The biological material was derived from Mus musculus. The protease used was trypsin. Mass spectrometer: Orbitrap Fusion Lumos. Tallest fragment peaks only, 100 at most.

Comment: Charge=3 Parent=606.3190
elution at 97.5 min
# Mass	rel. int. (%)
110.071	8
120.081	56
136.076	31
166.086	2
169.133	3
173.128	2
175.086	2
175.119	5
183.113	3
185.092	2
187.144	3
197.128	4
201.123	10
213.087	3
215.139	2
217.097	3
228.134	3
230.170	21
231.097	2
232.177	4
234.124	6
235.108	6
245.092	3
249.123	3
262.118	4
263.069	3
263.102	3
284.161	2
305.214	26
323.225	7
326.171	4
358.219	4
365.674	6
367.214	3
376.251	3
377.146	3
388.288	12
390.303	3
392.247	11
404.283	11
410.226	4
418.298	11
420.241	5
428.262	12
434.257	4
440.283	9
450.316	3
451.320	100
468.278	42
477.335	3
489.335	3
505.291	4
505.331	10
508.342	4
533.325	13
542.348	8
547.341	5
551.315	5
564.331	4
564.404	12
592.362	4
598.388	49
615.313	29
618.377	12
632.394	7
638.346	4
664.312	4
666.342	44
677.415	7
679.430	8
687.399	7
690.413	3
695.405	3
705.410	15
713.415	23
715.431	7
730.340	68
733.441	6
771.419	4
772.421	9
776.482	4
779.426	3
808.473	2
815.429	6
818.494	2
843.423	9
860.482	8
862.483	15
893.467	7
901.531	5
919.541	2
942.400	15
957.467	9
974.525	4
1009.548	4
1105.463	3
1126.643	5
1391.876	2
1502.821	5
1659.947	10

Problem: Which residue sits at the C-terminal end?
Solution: K, lysine.

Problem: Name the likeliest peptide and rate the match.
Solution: [+304.2071]-YM[+15.9949]DINFDFK[+304.2071] [high]

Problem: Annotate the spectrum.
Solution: 120.081 [imm. F], 136.076 [imm. Y], 228.134 [int(IN)], 234.124 [int(NF-CO)], 235.108 [int(FD-CO)], 262.118 [int(NF)], 263.069 [int(M[+15.9949]D)], 263.102 [int(FD)], 305.214 [whole tag], 377.146 [int(NFD)], 440.283 [a1], 451.320 [y1], 468.278 [b1], 551.315 [b2-CH4SO], 598.388 [y2], 615.313 [b2], 666.342 [b3-CH4SO], 695.405 [y3-H2O], 713.415 [y3], 730.340 [b3], 779.426 [b4-CH4SO], 815.429 [a4], 843.423 [b4], 860.482 [y4], 893.467 [b5-CH4SO], 957.467 [b5], 974.525 [y5]

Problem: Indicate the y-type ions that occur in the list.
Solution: y1, y2, y3, y4 and y5.

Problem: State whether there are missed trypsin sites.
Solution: Zero missed sites.

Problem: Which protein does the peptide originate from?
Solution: Unconventional myosin-Ig (Myo1g, Q5SUA5), residues 171 to 179 (shared; other genes: 1).